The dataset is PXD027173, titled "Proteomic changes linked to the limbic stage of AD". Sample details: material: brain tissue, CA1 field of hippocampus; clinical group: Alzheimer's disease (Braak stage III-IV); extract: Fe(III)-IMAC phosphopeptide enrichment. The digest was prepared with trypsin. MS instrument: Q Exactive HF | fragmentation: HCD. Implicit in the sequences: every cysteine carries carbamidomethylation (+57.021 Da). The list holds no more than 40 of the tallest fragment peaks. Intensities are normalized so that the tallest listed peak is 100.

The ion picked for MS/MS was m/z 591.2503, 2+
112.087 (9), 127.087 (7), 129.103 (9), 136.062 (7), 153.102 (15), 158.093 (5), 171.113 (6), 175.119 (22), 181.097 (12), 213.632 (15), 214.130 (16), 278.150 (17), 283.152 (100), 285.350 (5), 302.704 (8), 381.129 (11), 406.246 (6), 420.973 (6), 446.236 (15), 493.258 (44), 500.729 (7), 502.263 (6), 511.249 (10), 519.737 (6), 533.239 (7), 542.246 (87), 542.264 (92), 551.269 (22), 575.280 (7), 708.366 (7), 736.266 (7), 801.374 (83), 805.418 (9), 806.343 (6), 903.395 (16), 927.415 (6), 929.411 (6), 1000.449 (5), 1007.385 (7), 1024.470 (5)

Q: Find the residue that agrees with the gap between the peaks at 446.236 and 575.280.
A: The peaks are 129.044 apart, matching glutamate (E) with residue mass 129.043.

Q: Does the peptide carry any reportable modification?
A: Yes, the peptide bears phosphorylation on S3.

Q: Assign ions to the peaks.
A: 112.087: immonium R-NH3; 158.093: y1-NH3+; 175.119: y1+; 214.130: b2+; 283.152: b3-H3PO4+; 381.129: b3+; 446.236: y4+; 542.264: prec-H3PO4++; 575.280: y5+; 736.266: b6+; 801.374: y7+; 927.415: y9-H3PO4+; 1007.385: b9+

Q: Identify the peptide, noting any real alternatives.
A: RGS[+79.9663]PEEAAER
Certainty: very high, 99%
Also possible: none close

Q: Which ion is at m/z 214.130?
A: m/z 214.130 is labelled b2+, which refers to the first 2 residues (RG), charge 1+.

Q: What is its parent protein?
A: Voltage-dependent N-type calcium channel subunit alpha-1B (CACNA1B, Q00975), residues 921 to 930.

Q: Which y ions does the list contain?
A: y1, y4, y5 and y7.

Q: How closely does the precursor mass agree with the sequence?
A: Compared with the calculated m/z (591.2510), the error amounts to -1.1 ppm.